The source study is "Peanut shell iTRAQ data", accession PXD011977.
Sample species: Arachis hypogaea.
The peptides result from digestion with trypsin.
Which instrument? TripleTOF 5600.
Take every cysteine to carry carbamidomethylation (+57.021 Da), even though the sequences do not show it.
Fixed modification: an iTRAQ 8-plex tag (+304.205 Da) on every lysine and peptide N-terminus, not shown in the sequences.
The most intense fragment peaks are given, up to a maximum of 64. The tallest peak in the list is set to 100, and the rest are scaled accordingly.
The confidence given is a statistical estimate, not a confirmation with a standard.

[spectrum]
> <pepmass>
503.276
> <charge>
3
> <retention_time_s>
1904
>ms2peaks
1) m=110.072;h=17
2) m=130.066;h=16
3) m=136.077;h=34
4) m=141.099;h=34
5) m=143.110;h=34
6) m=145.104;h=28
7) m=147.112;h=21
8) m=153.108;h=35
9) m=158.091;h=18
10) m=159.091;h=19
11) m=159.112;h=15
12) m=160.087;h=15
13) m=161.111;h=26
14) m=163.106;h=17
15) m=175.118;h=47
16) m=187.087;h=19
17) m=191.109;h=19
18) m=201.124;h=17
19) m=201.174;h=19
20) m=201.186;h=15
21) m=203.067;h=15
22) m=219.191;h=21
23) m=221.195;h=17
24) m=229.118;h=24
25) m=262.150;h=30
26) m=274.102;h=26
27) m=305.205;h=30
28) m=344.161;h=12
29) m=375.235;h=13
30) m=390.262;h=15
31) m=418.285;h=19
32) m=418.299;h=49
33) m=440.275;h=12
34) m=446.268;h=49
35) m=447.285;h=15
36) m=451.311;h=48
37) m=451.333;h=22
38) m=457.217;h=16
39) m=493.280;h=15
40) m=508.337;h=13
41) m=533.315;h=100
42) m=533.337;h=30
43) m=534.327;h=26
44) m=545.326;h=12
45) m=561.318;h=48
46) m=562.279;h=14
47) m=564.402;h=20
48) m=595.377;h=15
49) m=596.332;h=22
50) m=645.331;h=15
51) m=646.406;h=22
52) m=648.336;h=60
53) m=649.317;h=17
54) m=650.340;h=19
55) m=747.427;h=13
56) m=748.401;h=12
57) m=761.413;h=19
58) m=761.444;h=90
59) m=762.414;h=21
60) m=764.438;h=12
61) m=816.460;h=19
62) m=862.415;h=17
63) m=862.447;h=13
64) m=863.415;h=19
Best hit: IDIDVSDALSR
Confidence: firm, 99%
Modifications: only the fixed ones | Formula: C57[13C]7H110N17[15N]O23 | Cleavages seen: 10 of 10 | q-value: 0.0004 | From protein: threonine--tRNA ligase (Ahy_A05g025339, A0A445D857) | Protein's organism: Arachis hypogaea | Order not fixed by the main ion series: none
Assigned peaks: 175.118: y1; 262.150: y2; 375.235: y3; 446.268: y4; 561.318: y5; 648.336: y6; 747.427: y7; 862.415: y8; 418.299: b1; 533.315: b2; 646.406: b3; 761.444: b4; 158.091: y1-NH3; 274.102: internal-SDA; 534.327: b2 13C